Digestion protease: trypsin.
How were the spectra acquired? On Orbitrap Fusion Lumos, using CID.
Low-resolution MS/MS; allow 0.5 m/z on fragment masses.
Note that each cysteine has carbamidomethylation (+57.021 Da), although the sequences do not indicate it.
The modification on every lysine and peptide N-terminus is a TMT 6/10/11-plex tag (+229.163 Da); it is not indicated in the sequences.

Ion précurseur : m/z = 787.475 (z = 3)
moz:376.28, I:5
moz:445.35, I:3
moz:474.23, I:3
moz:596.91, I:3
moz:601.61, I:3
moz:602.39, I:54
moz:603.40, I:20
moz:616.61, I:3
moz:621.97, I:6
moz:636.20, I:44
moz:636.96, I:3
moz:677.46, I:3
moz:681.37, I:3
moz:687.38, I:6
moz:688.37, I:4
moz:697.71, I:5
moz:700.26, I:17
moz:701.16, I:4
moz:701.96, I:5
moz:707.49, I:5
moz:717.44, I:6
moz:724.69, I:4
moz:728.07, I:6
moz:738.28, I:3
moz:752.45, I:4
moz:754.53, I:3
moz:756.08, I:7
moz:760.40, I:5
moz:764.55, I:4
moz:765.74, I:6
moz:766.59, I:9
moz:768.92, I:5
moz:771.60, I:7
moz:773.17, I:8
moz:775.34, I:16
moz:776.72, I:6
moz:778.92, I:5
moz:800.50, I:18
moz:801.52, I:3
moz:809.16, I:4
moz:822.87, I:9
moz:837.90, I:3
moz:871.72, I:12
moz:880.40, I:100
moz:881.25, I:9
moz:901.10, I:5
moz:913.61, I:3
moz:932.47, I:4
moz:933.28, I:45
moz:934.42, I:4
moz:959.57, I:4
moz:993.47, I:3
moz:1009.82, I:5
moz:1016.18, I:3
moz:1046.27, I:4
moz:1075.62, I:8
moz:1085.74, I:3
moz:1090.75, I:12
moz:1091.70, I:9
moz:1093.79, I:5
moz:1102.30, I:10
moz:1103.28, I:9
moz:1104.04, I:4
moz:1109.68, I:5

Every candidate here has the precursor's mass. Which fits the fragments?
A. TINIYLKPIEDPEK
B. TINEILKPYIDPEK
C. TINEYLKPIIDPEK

(B)
Matched b and y ions per candidate: 9 for A, 14 for B and 10 for C.

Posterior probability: 99%
Ions assigned: 376.28 = y1, 602.39 = y3, 603.40 = y3 iso1, 636.20 = b7^2, 687.38 = b4, 700.26 = y4-NH3, 701.16 = y4-NH3 iso1, 717.44 = y4, 724.69 = y8^2, 800.50 = b5, 801.52 = b5 iso1, 822.87 = b10^2, 880.40 = b11^2, 913.61 = b6, 1090.75 = y7, 1091.70 = y7 iso1